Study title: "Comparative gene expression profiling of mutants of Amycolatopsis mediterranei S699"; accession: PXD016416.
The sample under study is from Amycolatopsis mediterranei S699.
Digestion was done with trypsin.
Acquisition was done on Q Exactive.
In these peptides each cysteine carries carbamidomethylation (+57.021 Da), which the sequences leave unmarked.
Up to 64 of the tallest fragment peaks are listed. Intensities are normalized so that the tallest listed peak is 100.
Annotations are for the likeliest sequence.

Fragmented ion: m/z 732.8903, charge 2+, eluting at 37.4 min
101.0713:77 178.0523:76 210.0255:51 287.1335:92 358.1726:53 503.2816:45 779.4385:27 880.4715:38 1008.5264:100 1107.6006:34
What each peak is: {"y5": 503.28, "y7 +YI": 779.44, "y8 +T": 880.47, "y9 +Q": 1008.53, "y10 +V": 1107.60, "b3 +TGQ": 287.13, "b4 +A": 358.17, "imm(Q)": 101.07}
Proposed peptide: TGQAVQTYIGAEVK
Certainty: probable
Molecular formula: C64H105N17O22
Precursor error: +2.8 ppm
Intensity explained: 78%
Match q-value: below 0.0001
Source protein: Serine protease PepD (RAM_42775, A0A9R0P622)
Location: 380-393
Neutral mass: 1463.766 Da
Order taken from the database: T1-Q3, Y8-I9, G10-K14